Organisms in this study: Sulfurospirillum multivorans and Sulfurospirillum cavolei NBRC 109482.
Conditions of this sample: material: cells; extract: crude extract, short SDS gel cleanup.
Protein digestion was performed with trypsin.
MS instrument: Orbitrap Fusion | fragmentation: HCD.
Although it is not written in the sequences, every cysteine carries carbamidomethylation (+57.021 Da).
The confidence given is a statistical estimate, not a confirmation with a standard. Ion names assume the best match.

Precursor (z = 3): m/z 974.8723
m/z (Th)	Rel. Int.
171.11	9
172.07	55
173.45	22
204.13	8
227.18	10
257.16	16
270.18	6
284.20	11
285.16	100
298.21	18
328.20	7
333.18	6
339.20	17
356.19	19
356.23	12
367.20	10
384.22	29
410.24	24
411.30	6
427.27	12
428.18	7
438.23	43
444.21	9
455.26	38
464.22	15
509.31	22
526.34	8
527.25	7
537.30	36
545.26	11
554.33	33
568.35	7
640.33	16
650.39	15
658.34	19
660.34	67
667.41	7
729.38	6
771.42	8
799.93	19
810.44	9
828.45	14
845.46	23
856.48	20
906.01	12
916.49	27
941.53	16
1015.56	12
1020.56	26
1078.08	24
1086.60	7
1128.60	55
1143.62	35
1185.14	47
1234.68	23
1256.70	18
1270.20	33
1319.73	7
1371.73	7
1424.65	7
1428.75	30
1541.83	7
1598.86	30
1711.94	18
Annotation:
* 204.13 = y2 +GK
* 333.18 = y3 +E
* 464.22 = y4 +M
* 660.34 = y6 +PV
* 845.46 = y8 +GK
* 916.49 = y9 +A
* 1015.56 = y10 +V
* 1086.60 = y11 +A
* 1143.62 = y12 +G
* 1256.70 = y13 +I
* 1371.73 = y14 +D
* 1428.75 = y15 +G
* 1541.83 = y16 +L
* 771.42 = y16^2+
* 1598.86 = y17 +G
* 799.93 = y17^2+
* 1711.94 = y18 +L
* 856.48 = y18^2+
* 906.01 = y19^2+ +V
* 941.53 = y20^2+ +A
* 1020.56 = y22^2+ +GT
* 1078.08 = y23^2+ +D
* 1128.60 = y24^2+ +T
* 1185.14 = y25^2+ +I
* 1234.68 = y26^2+ +V
* 1270.20 = y27^2+ +A
* 1319.73 = y28^2+ +V
* 172.07 = b2 +GN
* 285.16 = b3 +L
* 384.22 = b4 +V
* 455.26 = b5 +A
* 554.33 = b6 +V
* 667.41 = b7 +I
* 367.20 = b4-NH3
* 438.23 = b5-NH3
* 537.30 = b6-NH3
* 650.39 = b7-NH3
* 257.16 = a3
* 356.23 = a4
* 427.27 = a5
* 526.34 = a6
* 171.11 = int VA
* 270.18 = int VAV
* 284.20 = int LVA
Peptide candidates: {"GNLVAVITDGTAVLGLGDIGAVAGKPVMEGK": "high, 98%"}
Calculated mass: 2921.5896 Da; Share of listed intensity explained: 80%; Bonds covered: 25 of 30; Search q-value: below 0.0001; Measured neutral mass: 2921.595 Da; Order taken from the database: G1-N2, G10-T11, G24-K25, P26-V27, G30-K31